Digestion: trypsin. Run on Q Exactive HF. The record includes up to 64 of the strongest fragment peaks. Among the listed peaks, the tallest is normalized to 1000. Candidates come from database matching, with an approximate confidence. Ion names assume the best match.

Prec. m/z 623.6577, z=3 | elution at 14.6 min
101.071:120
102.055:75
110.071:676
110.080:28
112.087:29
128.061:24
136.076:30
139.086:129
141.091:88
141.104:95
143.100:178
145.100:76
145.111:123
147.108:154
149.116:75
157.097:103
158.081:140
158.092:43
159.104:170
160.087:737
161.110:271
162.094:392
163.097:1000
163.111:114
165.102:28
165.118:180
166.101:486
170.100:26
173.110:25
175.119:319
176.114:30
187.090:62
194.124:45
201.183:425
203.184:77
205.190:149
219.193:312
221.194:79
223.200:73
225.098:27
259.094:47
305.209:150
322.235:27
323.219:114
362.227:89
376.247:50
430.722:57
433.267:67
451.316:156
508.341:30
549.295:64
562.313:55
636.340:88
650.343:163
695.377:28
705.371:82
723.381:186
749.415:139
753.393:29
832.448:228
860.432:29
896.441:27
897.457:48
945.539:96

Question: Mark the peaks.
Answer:
y1 +R	175.119
y5	549.295
y6 +T	650.343
y7 +V	749.415
y8 +M[Oxidation]	896.441
b3 +[iTRAQ8plex]-TTE	636.340
b4 +S	723.381
b5 +H	860.432
b5++	430.722
y1-NH3	158.092
b4-H2O	705.371
a5	832.448
imm E	102.055
imm H	110.071
imm R-NH3	112.087
cleaved tag	305.209

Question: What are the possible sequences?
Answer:
1. [iTRAQ8plex]-TTESHLM[Oxidation]VTSSSIR (very strong, 99%)

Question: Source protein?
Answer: DCC-interacting protein 13-beta (APPL2, A0A3Q1EWQ1), residues 528 to 541.

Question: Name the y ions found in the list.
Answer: y1, y5, y6, y7 and y8.